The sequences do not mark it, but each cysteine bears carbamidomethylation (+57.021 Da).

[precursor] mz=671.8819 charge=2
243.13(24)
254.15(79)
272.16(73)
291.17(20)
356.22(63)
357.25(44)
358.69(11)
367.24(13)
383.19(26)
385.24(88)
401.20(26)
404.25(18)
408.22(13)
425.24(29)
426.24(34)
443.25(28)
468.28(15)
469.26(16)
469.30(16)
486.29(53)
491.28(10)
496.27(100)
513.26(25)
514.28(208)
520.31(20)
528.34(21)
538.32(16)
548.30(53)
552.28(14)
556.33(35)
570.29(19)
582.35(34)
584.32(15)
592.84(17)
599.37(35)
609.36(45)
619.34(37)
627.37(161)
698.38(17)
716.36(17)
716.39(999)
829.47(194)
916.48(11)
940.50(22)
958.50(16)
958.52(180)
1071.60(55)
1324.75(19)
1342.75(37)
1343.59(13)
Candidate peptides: {"ASLLEIPAGSLSGK": "very high"}
Formula: C59H103N15O20 | Monoisotopic mass: 1341.7504 Da | Mass error: -0.8 ppm | Cleavages seen: 10 of 13
Interpreted peaks:
243.13(24) <internal-LE>
254.15(79) <b3-H2O>
272.16(73) <b3>
291.17(20) <y3>
356.22(63) <internal-LLE>
357.25(44) <a4>
358.69(11) <?>
367.24(13) <b4-H2O>
383.19(26) <?>
385.24(88) <b4>
401.20(26) <?>
404.25(18) <y4>
408.22(13) <?>
425.24(29) <?>
426.24(34) <?>
443.25(28) <internal-SLLE>
468.28(15) <?>
469.26(16) <?>
469.30(16) <internal-LLEI>
486.29(53) <a5>
491.28(10) <y5>
496.27(100) <b5-H2O>
513.26(25) <?>
514.28(208) <b5>
520.31(20) <?>
528.34(21) <?>
538.32(16) <?>
548.30(53) <y6>
552.28(14) <?>
556.33(35) <?>
570.29(19) <?>
582.35(34) <?>
584.32(15) <?>
592.84(17) <y12++>
599.37(35) <a6>
609.36(45) <b6-H2O>
619.34(37) <y7>
627.37(161) <b6>
698.38(17) <y8-H2O>
716.36(17) <?>
716.39(999) <y8>
829.47(194) <y9>
916.48(11) <?>
940.50(22) <y10-H2O>
958.50(16) <?>
958.52(180) <y10>
1071.60(55) <y11>
1324.75(19) <?>
1342.75(37) <p>
1343.59(13) <?>

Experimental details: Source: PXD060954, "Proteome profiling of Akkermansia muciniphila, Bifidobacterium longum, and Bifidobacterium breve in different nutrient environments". Sample origin: Akkermansia muciniphila ATCC BAA-835. Sample details: strain: ATCC BAA-835; treatment: monoculture; medium: BHI base medium; material: cell pellet; time: 24 h. The peptides come from proteins digested with trypsin. The data come from timsTOF Pro.